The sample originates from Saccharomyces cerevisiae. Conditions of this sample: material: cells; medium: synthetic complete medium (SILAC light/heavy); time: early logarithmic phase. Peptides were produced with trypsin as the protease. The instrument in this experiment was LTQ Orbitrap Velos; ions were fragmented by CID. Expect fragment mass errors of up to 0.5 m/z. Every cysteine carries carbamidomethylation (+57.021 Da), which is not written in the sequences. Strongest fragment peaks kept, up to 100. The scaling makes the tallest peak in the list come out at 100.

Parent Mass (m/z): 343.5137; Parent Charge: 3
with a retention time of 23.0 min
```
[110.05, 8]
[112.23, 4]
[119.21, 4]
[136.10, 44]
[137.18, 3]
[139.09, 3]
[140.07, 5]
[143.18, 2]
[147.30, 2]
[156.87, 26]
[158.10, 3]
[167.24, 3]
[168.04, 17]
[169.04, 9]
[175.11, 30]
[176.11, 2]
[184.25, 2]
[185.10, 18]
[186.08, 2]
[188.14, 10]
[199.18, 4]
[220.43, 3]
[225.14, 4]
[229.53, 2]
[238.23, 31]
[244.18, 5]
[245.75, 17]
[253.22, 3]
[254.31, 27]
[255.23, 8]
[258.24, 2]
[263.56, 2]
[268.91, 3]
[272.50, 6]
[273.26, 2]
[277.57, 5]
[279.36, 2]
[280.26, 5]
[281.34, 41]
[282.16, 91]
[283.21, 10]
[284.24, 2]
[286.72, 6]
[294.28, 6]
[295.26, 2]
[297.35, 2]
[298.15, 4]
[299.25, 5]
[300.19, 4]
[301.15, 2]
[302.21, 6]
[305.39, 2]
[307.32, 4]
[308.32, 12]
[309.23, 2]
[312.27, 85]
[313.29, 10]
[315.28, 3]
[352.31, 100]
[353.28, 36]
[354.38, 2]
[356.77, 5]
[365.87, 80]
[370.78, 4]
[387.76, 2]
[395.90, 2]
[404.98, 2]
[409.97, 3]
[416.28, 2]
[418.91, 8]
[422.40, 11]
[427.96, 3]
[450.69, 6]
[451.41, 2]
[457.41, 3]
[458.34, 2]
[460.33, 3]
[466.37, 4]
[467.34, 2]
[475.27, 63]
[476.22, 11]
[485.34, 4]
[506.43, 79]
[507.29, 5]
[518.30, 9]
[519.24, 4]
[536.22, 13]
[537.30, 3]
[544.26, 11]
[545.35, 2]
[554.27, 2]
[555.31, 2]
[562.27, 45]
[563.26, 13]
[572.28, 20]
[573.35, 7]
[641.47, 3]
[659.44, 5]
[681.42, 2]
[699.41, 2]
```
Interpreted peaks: 110.05 H immonium, 136.10 Y immonium, 156.87 y2^2, 168.04 b2-H2O, 175.11 y1, 188.14 y4^3, 299.25 b3, 312.27 y2, 365.87 y6^2, 422.40 y7^2, 475.27 y3, 476.22 y3 M+1, 536.22 b6-H2O, 537.30 b6-H2O M+1, 544.26 y4-H2O, 545.35 y4-H2O M+1, 554.27 b6, 562.27 y4, 563.26 y4 M+1
Ranked matches:
  QGLAPSYHR (confidence 99%)
Mods: none; Theoretical neutral mass: 1027.5199 Da; Precursor error: -0.6 ppm; Matched intensity: 39%; Cleavages seen: 6 of 8; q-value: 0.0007; Protein match: Nicotinamide/nicotinic acid mononucleotide adenylyltransferase 1 (NMA1, Q06178); Neutral mass: 1027.519 Da; Residues whose order the peaks leave open: Q1-G2, A4-P5